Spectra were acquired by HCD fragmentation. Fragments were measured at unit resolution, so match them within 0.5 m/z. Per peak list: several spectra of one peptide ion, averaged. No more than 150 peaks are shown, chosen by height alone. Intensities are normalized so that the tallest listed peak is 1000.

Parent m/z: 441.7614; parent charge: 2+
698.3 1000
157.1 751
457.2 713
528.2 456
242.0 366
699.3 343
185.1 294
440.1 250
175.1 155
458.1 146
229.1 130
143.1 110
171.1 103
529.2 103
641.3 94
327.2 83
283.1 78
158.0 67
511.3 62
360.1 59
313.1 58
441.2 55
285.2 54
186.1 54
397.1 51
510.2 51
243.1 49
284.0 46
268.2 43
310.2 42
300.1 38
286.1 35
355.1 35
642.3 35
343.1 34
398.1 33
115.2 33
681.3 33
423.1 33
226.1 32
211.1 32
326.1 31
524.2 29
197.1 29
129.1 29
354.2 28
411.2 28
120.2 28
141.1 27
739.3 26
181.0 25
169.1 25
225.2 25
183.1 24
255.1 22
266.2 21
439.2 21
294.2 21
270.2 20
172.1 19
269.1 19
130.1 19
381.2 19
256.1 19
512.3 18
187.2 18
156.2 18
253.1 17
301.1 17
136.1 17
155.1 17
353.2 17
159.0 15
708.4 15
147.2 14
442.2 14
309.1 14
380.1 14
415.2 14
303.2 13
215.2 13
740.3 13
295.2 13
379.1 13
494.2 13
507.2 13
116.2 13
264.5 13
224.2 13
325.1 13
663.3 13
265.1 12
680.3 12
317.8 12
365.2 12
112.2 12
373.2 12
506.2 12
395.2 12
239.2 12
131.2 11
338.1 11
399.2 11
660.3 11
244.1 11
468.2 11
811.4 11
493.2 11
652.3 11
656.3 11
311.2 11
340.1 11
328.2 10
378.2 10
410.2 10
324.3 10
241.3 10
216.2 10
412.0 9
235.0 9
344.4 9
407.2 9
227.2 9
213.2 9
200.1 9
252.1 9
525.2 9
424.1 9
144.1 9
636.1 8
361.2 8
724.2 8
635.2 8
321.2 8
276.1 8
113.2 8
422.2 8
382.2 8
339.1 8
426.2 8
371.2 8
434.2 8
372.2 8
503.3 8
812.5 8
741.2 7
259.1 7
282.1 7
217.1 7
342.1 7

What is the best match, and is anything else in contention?
ALGLAPGQR
Confidence in the match: near certain

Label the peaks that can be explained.
y7	698.3
a2	157.1
y4	457.2
y5	528.2
b3	242.0
y7 isotope	699.3
b2	185.1
y1	175.1
y4 isotope	458.1
y4++	229.1
y5 isotope	529.2
y6	641.3
a4	327.2
y5-NH3	511.3
y3	360.1
y2-H2O	285.2
y5-H2O	510.2
b4	355.1
y6 isotope	642.3
y3-NH3	343.1
y7-NH3	681.3
y4-H2O	439.2
y5-NH3 isotope	512.3
y3 isotope	361.2

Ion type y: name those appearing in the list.
y1, y3, y4, y5, y6 and y7.

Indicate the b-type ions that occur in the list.
b2, b3 and b4.